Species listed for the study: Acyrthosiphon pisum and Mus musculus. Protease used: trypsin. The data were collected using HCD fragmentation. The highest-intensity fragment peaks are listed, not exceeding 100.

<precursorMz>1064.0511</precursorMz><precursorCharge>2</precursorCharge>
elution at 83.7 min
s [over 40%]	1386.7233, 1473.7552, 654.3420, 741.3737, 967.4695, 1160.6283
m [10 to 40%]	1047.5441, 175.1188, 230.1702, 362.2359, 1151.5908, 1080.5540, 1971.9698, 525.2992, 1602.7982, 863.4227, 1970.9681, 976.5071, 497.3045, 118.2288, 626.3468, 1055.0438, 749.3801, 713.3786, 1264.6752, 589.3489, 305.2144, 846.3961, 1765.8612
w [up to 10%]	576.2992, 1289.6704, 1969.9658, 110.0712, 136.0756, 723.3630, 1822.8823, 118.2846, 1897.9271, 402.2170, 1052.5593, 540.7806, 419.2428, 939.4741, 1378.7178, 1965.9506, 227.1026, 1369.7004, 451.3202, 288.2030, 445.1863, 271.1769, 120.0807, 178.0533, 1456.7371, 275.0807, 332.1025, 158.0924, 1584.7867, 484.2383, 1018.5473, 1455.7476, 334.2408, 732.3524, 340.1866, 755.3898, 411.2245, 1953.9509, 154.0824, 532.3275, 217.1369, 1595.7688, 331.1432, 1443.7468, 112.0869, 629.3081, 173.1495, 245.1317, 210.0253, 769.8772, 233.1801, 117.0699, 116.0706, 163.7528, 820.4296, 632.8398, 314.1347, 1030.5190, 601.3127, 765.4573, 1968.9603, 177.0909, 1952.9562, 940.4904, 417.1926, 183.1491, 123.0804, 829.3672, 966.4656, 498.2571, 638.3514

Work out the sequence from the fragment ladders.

The 2+ precursor at m/z 1064.0511 corresponds to a neutral mass of 2126.088 Da.

y ladder as read from the C-terminus, with water plus a proton (19.018) as the base:
y1 175.1188: +156.1010 = R
y2 288.2030: +113.0842 = L/I
y3 419.2428: +131.0398 = M
y4 532.3275: +113.0847 = L/I
y5 589.3489: +57.0214 = G
y6 749.3801: +160.0312 = C(+57.02)
y7 863.4227: +114.0426 = N
y8 976.5071: +113.0844 = L/I
y9 1047.5441: +71.0370 = A
y10 1160.6283: +113.0842 = L/I
y11 1289.6704: +129.0421 = E
y12 1386.7233: +97.0529 = P
y13 1473.7552: +87.0319 = S
y14 1602.7982: +129.0430 = E
y15 1765.8612: +163.0630 = Y
End of the y ladder to MH+: 361.23 = G with the terminal +304.21

Starting from a proton (1.007), the b series reads from the N-terminus:
b1 362.2359: +361.2286 = G with the terminal +304.21
b2 525.2992: +163.0633 = Y
b3 654.3420: +129.0428 = E
b4 741.3737: +87.0317 = S
b6 967.4695: +226.0958 = a gap consistent with E + P
b7 1080.5540: +113.0845 = L/I
b8 1151.5908: +71.0368 = A
b9 1264.6752: +113.0844 = L/I
b10 1378.7178: +114.0426 = N
b12 1595.7688: +217.0510 = a gap consistent with C(+57.02) + G

So the match is [TMTpro]-GYESPEIALNC[Carbamidomethyl]GIMLR, and its mass works out to 2126.082 Da. Telling L from I takes more than these masses.

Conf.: 0.99
Peak labels: 112.09: Imm-R-17 | 136.08: Imm-Y | 158.09: y1-17 | 175.12: y1 | 217.14: int IM-28 | 227.10: int PE | 245.13: int IM | 271.18: y2-17 | 275.08: int NC[Carbamidomethyl] | 288.20: y2 | 305.21: cleaved tag | 314.13: int ESP | 331.14: int C[Carbamidomethyl]GI | 332.10: int NC[Carbamidomethyl]G | 334.24: a1 | 340.19: int PEI | 362.24: b1 | 402.22: y3-17 | 411.22: int PEIA | 419.24: y3 | 445.19: int LNC[Carbamidomethyl]G | 497.30: a2 | 525.30: b2 | 532.33: y4 | 589.35: y5 | 626.35: a3 | 638.35: int PEIALN | 654.34: b3 | 713.38: a4 | 723.36: b4-18 | 732.35: y6-17 | 741.37: b4 | 749.38: y6 | 846.40: y7-17 | 863.42: y7 | 939.47: a6 | 967.47: b6 | 976.51: y8 | 1030.52: y9-17 | 1047.54: y9 | 1052.56: a7 | 1055.04: p-18^2 | 1080.55: b7 | 1151.59: b8 | 1160.63: y10 | 1264.68: b9 | 1289.67: y11 | 1369.70: y12-17 | 1378.72: b10 | 1386.72: y12 | 1455.75: y13-18 | 1456.74: y13-17 | 1473.76: y13 | 1584.79: y14-18 | 1595.77: b12 | 1602.80: y14 | 1765.86: y15 | 1822.88: b14-17